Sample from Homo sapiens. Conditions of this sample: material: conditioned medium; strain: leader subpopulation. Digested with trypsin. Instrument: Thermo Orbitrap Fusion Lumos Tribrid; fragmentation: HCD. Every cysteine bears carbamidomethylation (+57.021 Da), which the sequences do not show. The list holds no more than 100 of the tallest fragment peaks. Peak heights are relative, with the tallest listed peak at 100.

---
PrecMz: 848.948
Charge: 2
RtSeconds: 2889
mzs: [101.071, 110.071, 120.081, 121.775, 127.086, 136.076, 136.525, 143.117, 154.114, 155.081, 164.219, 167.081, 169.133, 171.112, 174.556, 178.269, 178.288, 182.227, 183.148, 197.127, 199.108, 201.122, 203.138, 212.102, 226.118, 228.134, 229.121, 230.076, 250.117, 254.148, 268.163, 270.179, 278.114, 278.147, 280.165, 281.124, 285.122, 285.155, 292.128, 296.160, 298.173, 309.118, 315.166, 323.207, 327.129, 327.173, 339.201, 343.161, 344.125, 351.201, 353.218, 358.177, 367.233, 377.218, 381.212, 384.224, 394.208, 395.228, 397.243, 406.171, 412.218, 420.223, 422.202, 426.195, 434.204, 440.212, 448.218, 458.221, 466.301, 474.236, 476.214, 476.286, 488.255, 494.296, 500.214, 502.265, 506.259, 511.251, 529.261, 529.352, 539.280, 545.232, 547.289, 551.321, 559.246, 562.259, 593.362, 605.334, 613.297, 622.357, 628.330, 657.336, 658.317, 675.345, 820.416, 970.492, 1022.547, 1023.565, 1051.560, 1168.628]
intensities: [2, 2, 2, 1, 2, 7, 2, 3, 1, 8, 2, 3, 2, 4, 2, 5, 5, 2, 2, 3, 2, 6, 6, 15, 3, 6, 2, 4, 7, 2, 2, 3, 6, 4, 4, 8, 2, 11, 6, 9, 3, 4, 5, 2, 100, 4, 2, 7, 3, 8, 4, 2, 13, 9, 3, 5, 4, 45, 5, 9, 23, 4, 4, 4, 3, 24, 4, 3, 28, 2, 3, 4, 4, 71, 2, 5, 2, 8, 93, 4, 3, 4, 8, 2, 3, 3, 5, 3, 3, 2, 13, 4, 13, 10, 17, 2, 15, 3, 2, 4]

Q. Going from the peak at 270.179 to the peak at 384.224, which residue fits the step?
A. Taking the difference yields 114.045, in agreement with asparagine (N), residue mass 114.043.

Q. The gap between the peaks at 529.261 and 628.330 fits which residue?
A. The spacing of 99.069 matches valine (V), whose residue mass is 99.068.

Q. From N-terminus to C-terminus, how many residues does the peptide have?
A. 17 residues long.

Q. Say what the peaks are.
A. 203.138 = y2, 529.261 = y6, 628.330 = y7, 1022.547 = y11, 270.179 = b3, 384.224 = b4, 547.289 = b5, 675.345 = b6, 970.492 = b9, 1168.628 = b11, 511.251 = y6-18, 657.336 = b6-18, 658.317 = b6-17, 1051.560 = b10-18, 212.102 = int(PGG), 230.076 = int(GGD), 254.148 = int(VPG), 278.147 = int(PPT-18), 280.165 = int(PTV-18), 285.155 = int(GIN), 296.160 = int(PPT), 298.173 = int(PTV), 327.129 = int(PGGD), 343.161 = int(GGDL), 353.218 = int(VVPG), 395.228 = int(PPTV), 397.243 = int(PTVV), 406.171 = int(NYQ), 440.212 = int(PGGDL), 448.218 = int(GINY), 494.296 = int(PPTVV), 551.321 = int(PTVVPG), 101.071 = imm Q, 136.076 = imm Y

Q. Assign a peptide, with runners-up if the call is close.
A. VGINYQPPTVVPGGDLA
Assignment confidence: 99%

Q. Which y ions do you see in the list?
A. y2, y6, y7 and y11.